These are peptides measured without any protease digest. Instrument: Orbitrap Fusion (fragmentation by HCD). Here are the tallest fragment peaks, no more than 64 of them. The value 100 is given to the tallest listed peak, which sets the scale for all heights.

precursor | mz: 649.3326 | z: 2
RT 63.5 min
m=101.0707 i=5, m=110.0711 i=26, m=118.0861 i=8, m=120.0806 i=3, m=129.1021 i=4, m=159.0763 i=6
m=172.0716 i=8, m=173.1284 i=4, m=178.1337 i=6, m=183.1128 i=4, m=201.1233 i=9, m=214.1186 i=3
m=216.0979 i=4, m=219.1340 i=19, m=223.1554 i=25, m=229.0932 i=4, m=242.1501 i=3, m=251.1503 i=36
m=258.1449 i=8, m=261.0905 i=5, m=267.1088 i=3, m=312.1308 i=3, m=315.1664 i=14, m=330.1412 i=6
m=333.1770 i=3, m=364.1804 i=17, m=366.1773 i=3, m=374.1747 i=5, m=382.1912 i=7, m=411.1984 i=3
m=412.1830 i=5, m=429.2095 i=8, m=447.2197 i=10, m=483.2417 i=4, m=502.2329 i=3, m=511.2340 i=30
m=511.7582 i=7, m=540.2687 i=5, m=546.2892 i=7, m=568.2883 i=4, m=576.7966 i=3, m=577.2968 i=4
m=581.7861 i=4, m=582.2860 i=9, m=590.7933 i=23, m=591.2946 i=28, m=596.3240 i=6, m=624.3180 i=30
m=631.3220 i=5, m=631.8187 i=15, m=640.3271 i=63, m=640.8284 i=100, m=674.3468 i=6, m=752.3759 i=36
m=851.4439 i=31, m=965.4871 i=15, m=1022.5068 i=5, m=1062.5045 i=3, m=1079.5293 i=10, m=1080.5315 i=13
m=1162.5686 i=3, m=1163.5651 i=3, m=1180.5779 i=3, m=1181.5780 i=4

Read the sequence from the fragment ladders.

The precursor ion (m/z 649.3326, charge 2+) has a neutral mass of 1296.651 Da.

Start at 19.018 (water plus a proton) and follow the y series from the C-terminus:
y1 118.0861: +99.0683 = V
y2 219.1340: +101.0479 = T
y ion 333.1770: +114.0430 = a mass that would fit N, or G + G
y ion 447.2197: +114.0427 = N
y ion 546.2892: +99.0695 = V
y ion 674.3468: +128.0576 = Q
The gap from the last y ion to the whole peptide (MH+) is 623.31, which corresponds to an unread stretch

b series, N-terminal residue first, counted from a proton (1.007):
b2 251.1503: +250.1430 = a mass that would fit H + L/I
b3 382.1912: +131.0409 = M
b4 511.2340: +129.0428 = E
b5 624.3180: +113.0840 = L/I
b6 752.3759: +128.0579 = Q
b7 851.4439: +99.0680 = V
b8 965.4871: +114.0432 = N
b9 1022.5068: +57.0197 = G
b10 1079.5293: +57.0225 = G
b11 1180.5779: +101.0486 = T
The last b ion falls 99.07 short of MH+ minus water, which corresponds to V

These singly charged ions give only part of the sequence: (250.1430 Da)MELQVNGGTV. Any L could be I.

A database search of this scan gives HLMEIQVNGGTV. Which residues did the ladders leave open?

Gap 250.1430 -> HL (250.143)
Its calculated mass is 1296.650 Da, and the precursor gives 1296.651.

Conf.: very high
Fragment ions:
| m/z | ion |
|---|---|
| 118.0861 | y1 |
| 219.1340 | y2 |
| 333.1770 | y4 |
| 447.2197 | y5 |
| 546.2892 | y6 |
| 674.3468 | y7 |
| 251.1503 | b2 |
| 382.1912 | b3 |
| 511.2340 | b4 |
| 624.3180 | b5 |
| 752.3759 | b6 |
| 851.4439 | b7 |
| 965.4871 | b8 |
| 1022.5068 | b9 |
| 511.7582 | b9²⁺ |
| 1079.5293 | b10 |
| 540.2687 | b10²⁺ |
| 1180.5779 | b11 |
| 590.7933 | b11²⁺ |
| 201.1233 | y2-H2O |
| 258.1449 | y3-H2O |
| 315.1664 | y4-H2O |
| 429.2095 | y5-H2O |
| 364.1804 | b3-H2O |
| 1062.5045 | b10-NH3 |
| 1162.5686 | b11-H2O |
| 581.7861 | b11-H2O²⁺ |
| 223.1554 | a2 |
| 483.2417 | a4 |
| 596.3240 | a5 |
| 640.3271 | parent-H2O²⁺ |
| 159.0763 | internal GT |
| 172.0716 | internal NG |
| 214.1186 | internal VN |
| 216.0979 | internal GGT |
| 229.0932 | internal NGG |
| 242.1501 | internal IQ |
| 261.0905 | internal ME |
| 330.1412 | internal NGGT |
| 374.1747 | internal LME |
| 502.2329 | internal MEIQ |
| 101.0707 | imm. Q |
| 110.0711 | imm. H |
| 591.2946 | b11²⁺ M+1 |
| 1080.5315 | b10 M+1 |
| 1163.5651 | b11-H2O M+1 |
| 1181.5780 | b11 M+1 |